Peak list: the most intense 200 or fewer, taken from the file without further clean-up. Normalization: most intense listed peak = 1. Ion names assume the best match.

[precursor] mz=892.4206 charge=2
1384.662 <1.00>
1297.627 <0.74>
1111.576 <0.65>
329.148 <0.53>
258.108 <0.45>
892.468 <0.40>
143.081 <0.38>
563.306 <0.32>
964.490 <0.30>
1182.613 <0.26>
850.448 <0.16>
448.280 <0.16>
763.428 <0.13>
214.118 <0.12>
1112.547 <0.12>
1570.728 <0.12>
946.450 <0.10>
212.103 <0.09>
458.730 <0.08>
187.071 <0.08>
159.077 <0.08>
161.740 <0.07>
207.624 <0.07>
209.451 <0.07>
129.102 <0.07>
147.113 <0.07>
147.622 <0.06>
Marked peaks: 147.113 -> y1; 448.280 -> y4; 563.306 -> y5; 763.428 -> y7; 850.448 -> y8; 964.490 -> y9; 1111.576 -> y10; 1182.613 -> y11; 1297.627 -> y12; 1384.662 -> y13; 1570.728 -> y15; 143.081 -> b2; 214.118 -> b3; 329.148 -> b4; 129.102 -> y1-H2O; 159.077 -> internal AS; 187.071 -> internal AD; 258.108 -> internal AAD
ID: AAADASN(deam)AFNSTVDSTLK (prob. 98%)
Matched intensity: 84%; Bond coverage: 13 of 17; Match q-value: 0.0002; Protein: Perilipin-4-like isoform X1 (LOC113502218, A0A7E5WFK9); Location: 1035-1052; Protein's organism: Trichoplusia ni; Observed mass: 1782.827 Da

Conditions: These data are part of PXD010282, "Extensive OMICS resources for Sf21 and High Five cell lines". Species listed for the study: Spodoptera frugiperda and Trichoplusia ni. Sample conditions: strain: High Five; material: cells; extract: tryptic peptides, high pH reversed-phase prefractionated; method: MaxQuant Andromeda peak list, HCD FTMS. Digestion of the proteins employed trypsin. Processing: isotope clusters collapsed and converted to charge 1; other peaks left as measured.